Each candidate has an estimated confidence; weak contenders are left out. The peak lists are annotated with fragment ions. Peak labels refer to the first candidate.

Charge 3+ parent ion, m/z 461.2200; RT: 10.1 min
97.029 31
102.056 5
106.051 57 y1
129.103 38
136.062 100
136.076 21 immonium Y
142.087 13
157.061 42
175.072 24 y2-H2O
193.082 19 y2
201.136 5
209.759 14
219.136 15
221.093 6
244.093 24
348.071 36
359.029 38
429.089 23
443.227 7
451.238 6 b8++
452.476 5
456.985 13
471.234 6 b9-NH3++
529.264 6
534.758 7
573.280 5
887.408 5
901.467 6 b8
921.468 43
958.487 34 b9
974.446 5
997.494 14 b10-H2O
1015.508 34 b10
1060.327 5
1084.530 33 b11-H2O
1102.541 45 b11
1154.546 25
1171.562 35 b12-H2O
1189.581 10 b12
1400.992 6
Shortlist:
* KPRNQGGYGGSSSS (confidence 90%)
Modified residues: none
Chemical formula: C55H88N20O22
Calculated monoisotopic mass: 1380.6382 Da
Mass error: -0.0 ppm
Bond coverage: 6 of 13
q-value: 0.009
Order taken from the database: K1-Y8

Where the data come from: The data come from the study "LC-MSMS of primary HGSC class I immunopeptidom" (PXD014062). Origin (species): Homo sapiens. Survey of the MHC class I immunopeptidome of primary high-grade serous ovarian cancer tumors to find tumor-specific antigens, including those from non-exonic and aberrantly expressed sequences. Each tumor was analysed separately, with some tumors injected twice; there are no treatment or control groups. Experimental condition: material: ovarian tumor tissue; clinical group: high-grade serous ovarian carcinoma; extract: MHC class I immunoprecipitated peptides (W6/32). No digest: the peptides were measured without adding a protease. These spectra were measured on Q Exactive HF.